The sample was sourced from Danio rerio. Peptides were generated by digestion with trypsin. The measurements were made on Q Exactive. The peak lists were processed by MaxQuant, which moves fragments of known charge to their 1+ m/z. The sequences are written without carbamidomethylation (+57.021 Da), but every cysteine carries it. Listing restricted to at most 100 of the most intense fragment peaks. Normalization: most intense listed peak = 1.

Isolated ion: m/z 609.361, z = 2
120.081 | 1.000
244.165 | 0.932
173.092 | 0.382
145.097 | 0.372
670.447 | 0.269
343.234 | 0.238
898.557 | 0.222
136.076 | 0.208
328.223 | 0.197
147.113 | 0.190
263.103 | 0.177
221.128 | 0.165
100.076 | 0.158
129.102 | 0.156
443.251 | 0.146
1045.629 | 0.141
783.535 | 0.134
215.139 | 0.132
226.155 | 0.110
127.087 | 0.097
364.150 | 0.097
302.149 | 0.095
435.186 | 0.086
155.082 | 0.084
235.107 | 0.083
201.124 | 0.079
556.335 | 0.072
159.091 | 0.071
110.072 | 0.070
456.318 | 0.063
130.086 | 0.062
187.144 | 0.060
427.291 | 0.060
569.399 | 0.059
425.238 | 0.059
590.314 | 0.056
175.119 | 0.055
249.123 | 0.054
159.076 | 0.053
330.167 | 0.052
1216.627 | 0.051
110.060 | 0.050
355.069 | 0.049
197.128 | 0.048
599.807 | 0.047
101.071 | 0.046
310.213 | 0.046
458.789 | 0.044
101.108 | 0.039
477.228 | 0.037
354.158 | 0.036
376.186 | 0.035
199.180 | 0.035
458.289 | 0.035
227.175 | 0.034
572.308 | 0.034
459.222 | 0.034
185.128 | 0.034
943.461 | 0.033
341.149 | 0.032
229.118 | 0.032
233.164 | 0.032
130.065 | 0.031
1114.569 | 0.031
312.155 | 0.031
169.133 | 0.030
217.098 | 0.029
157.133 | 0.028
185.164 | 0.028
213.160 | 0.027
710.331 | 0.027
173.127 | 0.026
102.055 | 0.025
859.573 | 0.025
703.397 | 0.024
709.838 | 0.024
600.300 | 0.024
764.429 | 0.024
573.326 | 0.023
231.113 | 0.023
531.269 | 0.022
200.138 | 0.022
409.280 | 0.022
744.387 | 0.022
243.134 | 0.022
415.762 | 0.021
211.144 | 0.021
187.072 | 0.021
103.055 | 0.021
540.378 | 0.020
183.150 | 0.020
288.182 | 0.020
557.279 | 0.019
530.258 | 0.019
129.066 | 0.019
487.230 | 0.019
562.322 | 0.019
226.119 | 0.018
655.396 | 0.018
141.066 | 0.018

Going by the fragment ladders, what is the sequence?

Neutral precursor mass: 1216.707 Da, from m/z 609.361 at charge 2+.

y-ion ladder, read starting at the C-terminus, from H2O plus a proton (19.018):
y1 147.113: +128.095 = K
y2 244.165: +97.052 = P
y3 343.234: +99.069 = V
y4 456.318: +113.084 = L/I
y5 569.399: +113.081 = L/I
y6 670.447: +101.048 = T
y7 783.535: +113.088 = L/I
y8 898.557: +115.022 = D
y9 1045.629: +147.072 = F
Gap from the last y ion to MH+: 172.09 = perhaps A + T (order unknown)

b ladder, read from the N-terminal end, beginning with a proton (1.007):
b2 173.092: +172.085 = perhaps A + T (order unknown)
b4 435.186: +262.094 = perhaps D + F, or M + M (order unknown)

These steps get as far as [172.085 Da]FDLTLLVPK, leaving the gaps open. I and L are not distinguished.

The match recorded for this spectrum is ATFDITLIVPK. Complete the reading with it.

172.085: AT, 172.085 by calculation
Peptide mass: 1216.707 Da (calculated).

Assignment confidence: 0.99
Assigned peaks: y1 (147.113), y2 (244.165), y3 (343.234), y4 (456.318), y5 (569.399), y6 (670.447), y7 (783.535), y8 (898.557), y9 (1045.629), b2 (173.092), b4 (435.186), y1-H2O (129.102), y1-NH3 (130.086), y2-H2O (226.155), b2-H2O (155.082), b3-H2O (302.149), b5-H2O (530.258), b7-H2O (744.387), a2 (145.097), int. VP-CO (169.133), int. IV-CO (185.164), int. IT-CO (187.144), int. VP (197.128), int. LI-CO (199.180), int. DI-CO (201.124), int. IV (213.160), int. IT (215.139), int. TF-CO (221.128), int. LI (227.175), int. DI (229.118), int. TF-H2O (231.113), int. FD-CO (235.107), int. TF (249.123), int. FD (263.103), int. IVP (310.213), int. DIT-H2O (312.155), int. ITL (328.223), int. DIT (330.167), int. TFD (364.150), int. FDI (376.186), int. TLIV (427.291), int. DITL (443.251), K immonium (101.108), F immonium (120.081)